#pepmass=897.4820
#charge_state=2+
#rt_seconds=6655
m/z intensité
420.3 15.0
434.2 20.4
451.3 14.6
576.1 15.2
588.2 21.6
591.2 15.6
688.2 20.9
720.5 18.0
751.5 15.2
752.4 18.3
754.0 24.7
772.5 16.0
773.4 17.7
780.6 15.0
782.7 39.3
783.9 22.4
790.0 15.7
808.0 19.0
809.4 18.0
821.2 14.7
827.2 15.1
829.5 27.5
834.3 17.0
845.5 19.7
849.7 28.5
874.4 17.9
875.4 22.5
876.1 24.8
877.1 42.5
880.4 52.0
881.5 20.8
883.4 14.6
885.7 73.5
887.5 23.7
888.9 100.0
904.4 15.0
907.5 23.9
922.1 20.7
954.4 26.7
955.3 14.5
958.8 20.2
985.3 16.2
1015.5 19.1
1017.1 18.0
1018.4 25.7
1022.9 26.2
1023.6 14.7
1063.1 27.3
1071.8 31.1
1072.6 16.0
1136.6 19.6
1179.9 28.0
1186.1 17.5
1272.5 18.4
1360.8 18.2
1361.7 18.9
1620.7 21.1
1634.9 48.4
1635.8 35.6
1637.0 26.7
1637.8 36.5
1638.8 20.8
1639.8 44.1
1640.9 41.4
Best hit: [TMTpro]-STTELGENLQELR (fairly high)
Modified residues: a TMTpro tag on the N-terminus
Theoretical neutral mass: 1792.9491 Da
Matched intensity: 17%
Bond coverage: 4 of 12
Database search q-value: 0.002
Protein: Utrophin (UTRN, P46939)
Protein positions: 2111-2123
Organism: Homo sapiens
Precursor neutral mass: 1792.949 Da
Stretches of unproven order: S1-E4, L5-G6, L9-R13
Peaks accounted for: 451.3 -> y7++ | 772.5 -> y6 | 875.4 -> b6-H2O | 883.4 -> y7-H2O | 888.9 -> prec-H2O++ | 1071.8 -> y9 | 1072.6 -> y9 isotope | 1136.6 -> b8 | 1360.8 -> b10-NH3 | 1361.7 -> b10-NH3 isotope

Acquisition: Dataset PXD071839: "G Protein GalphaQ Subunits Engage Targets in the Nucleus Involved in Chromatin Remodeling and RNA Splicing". Taxon: Homo sapiens. Biotin labeling (500 µM, 1 h), streptavidin pulldown, on-bead trypsin digestion, TMT10plex labeling, high-pH reversed-phase fractionation into 8 fractions; nano-LC C18 on Orbitrap Fusion with multinotch SPS-MS3; Proteome Discoverer 2.4. Experimental condition: strain: HEK293A; material: cells; extract: streptavidin pulldown of biotinylated proteins; multiplexed conditions: Galphaq(Q209L)-TurboID, Galphaq(wild type)-TurboID, TurboID-CaaX control. The sample was digested using trypsin. Instrument used: Orbitrap Fusion. Fragmentation used: CID. Low-resolution MS/MS; allow 0.5 m/z on fragment masses.